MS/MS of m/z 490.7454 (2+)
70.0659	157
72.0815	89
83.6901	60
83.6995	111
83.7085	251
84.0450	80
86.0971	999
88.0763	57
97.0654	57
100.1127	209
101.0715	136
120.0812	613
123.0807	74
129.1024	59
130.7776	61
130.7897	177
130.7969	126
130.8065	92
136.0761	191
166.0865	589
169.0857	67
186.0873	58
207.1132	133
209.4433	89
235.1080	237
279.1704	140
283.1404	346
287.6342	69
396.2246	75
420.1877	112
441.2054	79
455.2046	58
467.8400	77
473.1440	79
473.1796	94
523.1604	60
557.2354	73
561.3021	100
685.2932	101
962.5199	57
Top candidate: YAANPGQLF
Estimated probability: 99%
Also possible: nothing close
Formula: C46H65N11O13
Calculated monoisotopic mass: 979.4763 Da
Mass error: -0.1 ppm
Explained intensity: 66%
Bond coverage: 4 of 8
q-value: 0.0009
Protein match: Tudor-interacting repair regulator protein (NUDT16L1, Q9BRJ7)
Location: 33-41
Protein's organism: Homo sapiens
Observed mass: 979.476 Da
Peak identities: 166.0865 is y1 | 279.1704 is y2 | 561.3021 is y5 | 235.1080 is b2 | 420.1877 is b4 | 557.2354 is b6-NH3 | 685.2932 is b7-NH3 | 207.1132 is a2 | 186.0873 is AN internal | 283.1404 is ANP internal | 396.2246 is PGQL internal | 70.0659 is immonium P | 84.0450 is immonium Q-NH3 | 86.0971 is immonium L/I | 101.0715 is immonium Q | 120.0812 is immonium F | 136.0761 is immonium Y

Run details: Sample source (organism): Homo sapiens. No enzymatic digestion preceded the measurement of these peptides. The experiment used Q Exactive HF as its mass spectrometer.